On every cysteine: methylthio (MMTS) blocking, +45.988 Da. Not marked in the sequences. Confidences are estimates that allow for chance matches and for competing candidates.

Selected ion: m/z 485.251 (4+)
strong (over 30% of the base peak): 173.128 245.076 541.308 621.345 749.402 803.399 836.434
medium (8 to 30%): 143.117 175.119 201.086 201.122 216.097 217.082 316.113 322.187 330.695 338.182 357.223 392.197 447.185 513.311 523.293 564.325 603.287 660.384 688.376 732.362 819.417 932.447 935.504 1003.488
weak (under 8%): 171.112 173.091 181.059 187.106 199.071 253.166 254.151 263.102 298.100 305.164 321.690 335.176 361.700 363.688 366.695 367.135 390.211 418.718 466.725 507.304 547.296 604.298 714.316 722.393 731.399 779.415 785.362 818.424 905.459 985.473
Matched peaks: 143.12 -> int AV-CO, 171.11 -> int AV, 173.09 -> int EA-CO, 173.13 -> a2, 175.12 -> y1, 187.11 -> int VS, 201.09 -> int EA, 201.12 -> b2, 216.10 -> int SQ, 217.08 -> int DE-CO, 245.08 -> int DE, 263.10 -> int FD, 298.10 -> int DEA-H2O, 316.11 -> int DEA, 322.19 -> y2, 357.22 -> b3, 366.70 -> y5-NH3 2+, 390.21 -> int K(+114.04)F, 418.72 -> y6 2+, 447.19 -> int PSFD, 466.73 -> b8 2+, 513.31 -> a5, 523.29 -> b5-H2O, 541.31 -> b5, 547.30 -> y3-NH3, 564.33 -> y3, 621.35 -> y4, 660.38 -> a6, 688.38 -> b6, 749.40 -> y5, 803.40 -> b7, 818.42 -> y6-H2O, 836.43 -> y6, 932.45 -> b8, 935.50 -> y7, 985.47 -> b9-H2O, 1003.49 -> b9
Putative peptide: SLRPSFDEAVSQGK(+114.04)FR
Posterior probability: 0.90
Calculated monoisotopic mass: 1936.9755 Da; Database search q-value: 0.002; Source protein: Squalene epoxidase ERG1 (ERG1, P32476); Observed mass: 1936.975 Da

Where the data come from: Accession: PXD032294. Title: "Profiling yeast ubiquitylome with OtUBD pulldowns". Sample organism: Saccharomyces cerevisiae. Sample details: material: whole cell lysate, affinity pulldown eluate; medium: YPD; time: mid-exponential phase. The proteins had been digested by trypsin. Spectra were acquired on Q Exactive.